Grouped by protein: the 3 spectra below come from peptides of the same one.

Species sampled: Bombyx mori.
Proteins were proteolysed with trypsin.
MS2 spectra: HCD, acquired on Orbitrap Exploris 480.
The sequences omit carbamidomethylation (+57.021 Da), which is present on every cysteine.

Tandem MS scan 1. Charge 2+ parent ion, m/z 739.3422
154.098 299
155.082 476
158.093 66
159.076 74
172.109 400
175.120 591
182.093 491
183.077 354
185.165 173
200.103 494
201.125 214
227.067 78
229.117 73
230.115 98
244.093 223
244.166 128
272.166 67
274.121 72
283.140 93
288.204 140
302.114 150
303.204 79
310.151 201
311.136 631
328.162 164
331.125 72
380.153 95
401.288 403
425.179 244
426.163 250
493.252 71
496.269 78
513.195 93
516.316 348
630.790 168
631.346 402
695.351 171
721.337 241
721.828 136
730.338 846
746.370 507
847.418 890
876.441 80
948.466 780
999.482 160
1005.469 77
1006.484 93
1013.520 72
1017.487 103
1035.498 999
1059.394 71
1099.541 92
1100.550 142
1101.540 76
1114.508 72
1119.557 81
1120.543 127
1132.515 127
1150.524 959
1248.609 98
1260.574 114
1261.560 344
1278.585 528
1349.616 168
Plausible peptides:
  QAQDSTTDDDLLR - confident, 99%
Identified fragments:
154.098 299 none
155.082 476 none
158.093 66 y1-NH3+
159.076 74 none
172.109 400 a2+
175.120 591 y1+
182.093 491 b2-H2O+
183.077 354 b2-NH3+
185.165 173 none
200.103 494 b2+
201.125 214 int(DL-CO)
227.067 78 none
229.117 73 int(DL)
230.115 98 none
244.093 223 int(QD)
244.166 128 none
272.166 67 none
274.121 72 none
283.140 93 none
288.204 140 y2+
302.114 150 none
303.204 79 none
310.151 201 b3-H2O+
311.136 631 b3-NH3+
328.162 164 b3+
331.125 72 int(QDS)
380.153 95 none
401.288 403 y3+
425.179 244 b4-H2O+
426.163 250 b4-NH3+
493.252 71 none
496.269 78 none
513.195 93 b5-NH3+
516.316 348 y4+
630.790 168 y11-H2O++
631.346 402 y5+
695.351 171 none
721.337 241 none
721.828 136 none
730.338 846 prec-H2O++
746.370 507 y6+
847.418 890 y7+
876.441 80 none
948.466 780 y8+
999.482 160 none
1005.469 77 none
1006.484 93 none
1013.520 72 none
1017.487 103 y9-H2O+
1035.498 999 y9+
1059.394 71 b10-H2O+
1099.541 92 none
1100.550 142 none
1101.540 76 none
1114.508 72 none
1119.557 81 none
1120.543 127 none
1132.515 127 y10-H2O+
1150.524 959 y10+
1248.609 98 none
1260.574 114 y11-H2O+
1261.560 344 y11-NH3+
1278.585 528 y11+
1349.616 168 y12+

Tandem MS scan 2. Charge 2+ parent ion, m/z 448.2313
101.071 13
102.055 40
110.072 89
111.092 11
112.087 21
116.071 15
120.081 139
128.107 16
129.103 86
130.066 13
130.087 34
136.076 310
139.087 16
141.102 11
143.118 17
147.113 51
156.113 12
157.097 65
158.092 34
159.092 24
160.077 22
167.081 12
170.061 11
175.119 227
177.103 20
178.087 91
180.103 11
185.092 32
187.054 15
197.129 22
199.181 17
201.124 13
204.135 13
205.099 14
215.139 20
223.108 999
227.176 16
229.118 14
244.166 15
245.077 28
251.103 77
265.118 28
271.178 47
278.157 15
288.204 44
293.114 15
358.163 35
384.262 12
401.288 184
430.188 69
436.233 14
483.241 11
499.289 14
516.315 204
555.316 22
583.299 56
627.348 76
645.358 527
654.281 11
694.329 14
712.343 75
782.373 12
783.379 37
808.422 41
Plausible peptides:
  SYEDLLR - confident, 99%
Identified fragments:
101.071 13 none
102.055 40 immonium E
110.072 89 none
111.092 11 none
112.087 21 immonium R-NH3
116.071 15 none
120.081 139 none
128.107 16 none
129.103 86 none
130.066 13 none
130.087 34 none
136.076 310 immonium Y
139.087 16 none
141.102 11 none
143.118 17 none
147.113 51 none
156.113 12 none
157.097 65 none
158.092 34 y1-NH3+
159.092 24 none
160.077 22 none
167.081 12 none
170.061 11 none
175.119 227 y1+
177.103 20 none
178.087 91 none
180.103 11 none
185.092 32 none
187.054 15 none
197.129 22 none
199.181 17 int(LL-CO)
201.124 13 int(DL-CO)
204.135 13 none
205.099 14 none
215.139 20 none
223.108 999 a2+
227.176 16 int(LL)
229.118 14 int(DL)
244.166 15 none
245.077 28 int(ED)
251.103 77 b2+
265.118 28 int(YE-CO)
271.178 47 y2-NH3+
278.157 15 none
288.204 44 y2+
293.114 15 int(YE)
358.163 35 int(EDL)
384.262 12 y3-NH3+
401.288 184 y3+
430.188 69 none
436.233 14 none
483.241 11 none
499.289 14 y4-NH3+
516.315 204 y4+
555.316 22 none
583.299 56 none
627.348 76 y5-H2O+
645.358 527 y5+
654.281 11 none
694.329 14 none
712.343 75 none
782.373 12 none
783.379 37 none
808.422 41 y6+

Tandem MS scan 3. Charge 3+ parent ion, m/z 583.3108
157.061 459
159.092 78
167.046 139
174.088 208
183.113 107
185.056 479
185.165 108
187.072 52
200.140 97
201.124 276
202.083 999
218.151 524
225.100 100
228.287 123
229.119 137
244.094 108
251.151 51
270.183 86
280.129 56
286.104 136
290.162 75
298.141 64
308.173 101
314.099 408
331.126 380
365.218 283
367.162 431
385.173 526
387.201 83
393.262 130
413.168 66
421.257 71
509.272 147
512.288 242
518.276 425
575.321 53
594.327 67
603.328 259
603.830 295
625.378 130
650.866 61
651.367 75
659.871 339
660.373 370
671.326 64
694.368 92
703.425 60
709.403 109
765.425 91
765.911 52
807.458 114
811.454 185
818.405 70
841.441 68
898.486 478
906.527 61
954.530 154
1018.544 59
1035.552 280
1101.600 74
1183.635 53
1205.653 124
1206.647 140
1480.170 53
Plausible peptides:
  SNEVLGLHSWLFFAK - confident, 99%
Identified fragments:
157.061 459 none
159.092 78 immonium W
167.046 139 none
174.088 208 a2+
183.113 107 y3++
185.056 479 b2-NH3+
185.165 108 none
187.072 52 none
200.140 97 y2-H2O+
201.124 276 y2-NH3+
202.083 999 b2+
218.151 524 y2+
225.100 100 int(HS)
228.287 123 none
229.119 137 int(EV)
244.094 108 int(NE)
251.151 51 int(LH)
270.183 86 int(VLG)
280.129 56 none
286.104 136 none
290.162 75 none
298.141 64 none
308.173 101 int(GLH)
314.099 408 b3-NH3+
331.126 380 b3+
365.218 283 y3+
367.162 431 none
385.173 526 none
387.201 83 int(SWL)
393.262 130 none
413.168 66 b4-NH3+
421.257 71 int(LGLH)
509.272 147 y8-H2O++
512.288 242 y4+
518.276 425 y8++
575.321 53 none
594.327 67 y10-H2O++
603.328 259 y10++
603.830 295 y10++ M+1
625.378 130 y5+
650.866 61 y11-H2O++
651.367 75 y11-H2O++ M+1
659.871 339 y11++
660.373 370 y11++ M+1
671.326 64 none
694.368 92 none
703.425 60 none
709.403 109 y12++
765.425 91 none
765.911 52 none
807.458 114 none
811.454 185 y6+
818.405 70 none
841.441 68 none
898.486 478 y7+
906.527 61 none
954.530 154 none
1018.544 59 none
1035.552 280 y8+
1101.600 74 none
1183.635 53 none
1205.653 124 y10+
1206.647 140 y10+ M+1
1480.170 53 none

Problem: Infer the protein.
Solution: EndoU domain-containing protein (101740108, A0A8R2APU2).

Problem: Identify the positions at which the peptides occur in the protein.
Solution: SYEDLLR (69-75), QAQDSTTDDDLLR (76-88), SNEVLGLHSWLFFAK (237-251).

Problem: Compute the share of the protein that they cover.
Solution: Coverage: 35 of 349 residues, 10%.